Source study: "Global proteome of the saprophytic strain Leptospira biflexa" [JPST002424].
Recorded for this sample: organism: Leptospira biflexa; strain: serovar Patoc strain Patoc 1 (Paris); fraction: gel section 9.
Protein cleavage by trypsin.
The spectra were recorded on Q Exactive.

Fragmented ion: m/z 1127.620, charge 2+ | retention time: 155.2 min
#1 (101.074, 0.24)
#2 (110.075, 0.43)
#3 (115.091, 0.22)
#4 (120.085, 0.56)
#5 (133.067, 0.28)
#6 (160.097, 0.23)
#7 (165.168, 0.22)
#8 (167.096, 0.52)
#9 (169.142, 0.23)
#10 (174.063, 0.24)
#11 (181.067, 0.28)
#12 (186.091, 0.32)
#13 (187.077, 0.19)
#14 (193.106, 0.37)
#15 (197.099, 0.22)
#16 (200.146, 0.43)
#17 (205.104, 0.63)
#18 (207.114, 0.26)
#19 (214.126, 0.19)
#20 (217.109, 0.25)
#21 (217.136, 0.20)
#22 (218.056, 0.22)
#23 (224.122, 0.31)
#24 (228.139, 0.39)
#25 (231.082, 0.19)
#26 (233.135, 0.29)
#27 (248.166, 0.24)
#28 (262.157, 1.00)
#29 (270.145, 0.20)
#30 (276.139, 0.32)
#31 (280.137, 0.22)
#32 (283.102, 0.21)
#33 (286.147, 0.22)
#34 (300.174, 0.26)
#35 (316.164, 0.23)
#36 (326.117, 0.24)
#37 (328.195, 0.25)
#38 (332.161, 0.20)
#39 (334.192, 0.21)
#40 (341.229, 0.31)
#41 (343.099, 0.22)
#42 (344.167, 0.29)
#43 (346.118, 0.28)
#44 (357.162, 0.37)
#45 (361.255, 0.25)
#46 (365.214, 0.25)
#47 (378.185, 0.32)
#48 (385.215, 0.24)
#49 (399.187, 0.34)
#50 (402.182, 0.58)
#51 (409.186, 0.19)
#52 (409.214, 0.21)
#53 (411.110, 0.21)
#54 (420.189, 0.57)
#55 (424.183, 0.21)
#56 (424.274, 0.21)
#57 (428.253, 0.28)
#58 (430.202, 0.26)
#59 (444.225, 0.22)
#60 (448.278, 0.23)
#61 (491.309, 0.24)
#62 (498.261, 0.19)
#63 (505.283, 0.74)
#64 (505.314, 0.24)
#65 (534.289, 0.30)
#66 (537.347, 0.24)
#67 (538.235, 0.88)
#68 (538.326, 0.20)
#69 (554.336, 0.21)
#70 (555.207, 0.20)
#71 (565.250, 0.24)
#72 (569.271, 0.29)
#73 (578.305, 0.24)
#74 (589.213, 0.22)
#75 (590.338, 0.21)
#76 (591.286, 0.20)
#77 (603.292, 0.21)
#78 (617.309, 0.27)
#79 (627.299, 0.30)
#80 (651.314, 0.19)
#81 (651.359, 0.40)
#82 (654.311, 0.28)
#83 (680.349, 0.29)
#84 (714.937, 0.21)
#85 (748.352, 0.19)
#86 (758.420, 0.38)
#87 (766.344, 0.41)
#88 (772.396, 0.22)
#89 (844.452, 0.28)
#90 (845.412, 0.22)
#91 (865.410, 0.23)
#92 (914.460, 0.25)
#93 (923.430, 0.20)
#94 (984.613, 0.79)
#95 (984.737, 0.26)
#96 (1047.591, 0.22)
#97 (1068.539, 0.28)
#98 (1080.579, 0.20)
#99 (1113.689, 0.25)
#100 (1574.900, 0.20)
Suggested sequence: GFTNIFSEVFQPVNLISLTK (probable)
Chemical formula: C106H164N24O30
Theoretical neutral mass: 2253.2045 Da
Intensity explained: 16%
Bond coverage: 7 of 19
Fragment ions: Q immonium at 101.074, F immonium at 120.085, b2 at 205.104, y2 at 248.166, y3 at 361.255, b4-H2O at 402.182, b4 at 420.189, y4 at 448.278, b6 at 680.349, y9 at 984.613, y14 at 1574.900